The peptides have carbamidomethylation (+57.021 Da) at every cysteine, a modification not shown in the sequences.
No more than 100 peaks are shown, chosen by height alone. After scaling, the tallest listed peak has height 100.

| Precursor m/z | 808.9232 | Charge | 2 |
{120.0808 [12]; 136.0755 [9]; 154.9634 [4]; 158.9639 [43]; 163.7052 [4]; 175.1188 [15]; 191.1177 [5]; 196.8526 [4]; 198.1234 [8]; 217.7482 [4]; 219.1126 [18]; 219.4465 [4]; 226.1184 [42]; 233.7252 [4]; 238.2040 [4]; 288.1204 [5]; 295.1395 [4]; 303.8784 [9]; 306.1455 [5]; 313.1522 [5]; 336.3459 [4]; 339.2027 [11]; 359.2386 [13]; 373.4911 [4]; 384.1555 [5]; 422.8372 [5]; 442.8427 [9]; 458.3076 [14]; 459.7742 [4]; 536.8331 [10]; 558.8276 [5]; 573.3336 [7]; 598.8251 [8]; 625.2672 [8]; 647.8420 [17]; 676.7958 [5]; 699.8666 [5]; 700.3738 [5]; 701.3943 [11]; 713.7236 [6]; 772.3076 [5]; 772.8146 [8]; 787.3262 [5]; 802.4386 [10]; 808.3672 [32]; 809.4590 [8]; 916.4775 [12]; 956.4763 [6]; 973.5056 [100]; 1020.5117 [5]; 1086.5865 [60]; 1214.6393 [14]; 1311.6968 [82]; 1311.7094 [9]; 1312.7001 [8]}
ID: FASPQLGNTQDVALR
Conf.: confident
Modifications: none
Matched intensity: 68%
Bonds covered: 12 of 14
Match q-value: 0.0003
From protein: ABC uptake transporter, substrate-binding protein (NVIE_024150, A0A060HND3)
Protein's organism: Nitrososphaera viennensis
Precursor neutral mass: 1615.832 Da
Order taken from the database: F1-A2, A13-L14
Labelled peaks: 120.0808 [imm. F], 175.1188 [y1], 191.1177 [a2], 198.1234 [internal PQ-CO], 219.1126 [b2], 226.1184 [internal PQ], 295.1395 [internal SPQ-H2O], 306.1455 [b3], 313.1522 [internal SPQ], 339.2027 [internal PQL], 359.2386 [y3], 458.3076 [y4], 573.3336 [y5], 598.8251 [y11-H2O^2], 647.8420 [y12-NH3^2], 699.8666 [y13^2], 700.3738 [y13^2 isotope], 701.3943 [y6], 802.4386 [y7], 916.4775 [y8], 956.4763 [y9-NH3], 973.5056 [y9], 1086.5865 [y10], 1214.6393 [y11], 1311.6968 [y12], 1312.7001 [y12 isotope]

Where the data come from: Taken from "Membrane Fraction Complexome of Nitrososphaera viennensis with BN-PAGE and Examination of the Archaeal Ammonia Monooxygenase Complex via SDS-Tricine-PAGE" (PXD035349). Organism: Nitrososphaera viennensis EN76. Sample details: strain: EN76; material: membrane fraction; medium: freshwater medium with ammonium chloride and pyruvate; setting: continuous bioreactor culture; extract: n-dodecyl-beta-D-maltoside solubilised membrane proteins, gel bands. Digestion: trypsin. Instrument: Q Exactive HF. These are deconvoluted peaks, so an ion of higher charge, the precursor included, can appear at its 1+ m/z.